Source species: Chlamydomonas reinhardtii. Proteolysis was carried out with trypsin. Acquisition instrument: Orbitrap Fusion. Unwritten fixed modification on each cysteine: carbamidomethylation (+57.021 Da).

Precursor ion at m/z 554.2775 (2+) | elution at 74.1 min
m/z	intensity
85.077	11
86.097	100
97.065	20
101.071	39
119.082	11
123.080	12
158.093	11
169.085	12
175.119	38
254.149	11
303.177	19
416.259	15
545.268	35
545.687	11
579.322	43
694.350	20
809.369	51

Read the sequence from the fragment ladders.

The uncharged mass of the precursor at m/z 554.2775 (2+) is 1106.540 Da.

With water plus a proton (19.018) as the starting point, the y ladder from the C-terminus reads:
y1 175.119: +156.101 = R
y2 303.177: +128.058 = Q
y3 416.259: +113.082 = L/I
y4 579.322: +163.063 = Y
y5 694.350: +115.028 = D
y6 809.369: +115.019 = D
How far from the last y ion to MH+? 298.18 = residues left unassigned

Reading, N- to C-terminus: [298.18 Da]DDYLQR (unresolved stretches are given as masses). Mass does not tell L from I, so L stands for either.

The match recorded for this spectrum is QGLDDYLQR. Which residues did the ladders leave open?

- QGL: calculated 298.164, observed 298.18
The peptide's calculated mass is 1106.536 Da.

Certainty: near certain
Fragment annotation: y1 = 175.119, y2 = 303.177, y3 = 416.259, y4 = 579.322, y5 = 694.350, y6 = 809.369, a1 = 101.071, a2 = 158.093, prec-H2O++ = 545.268, L/I immonium = 86.097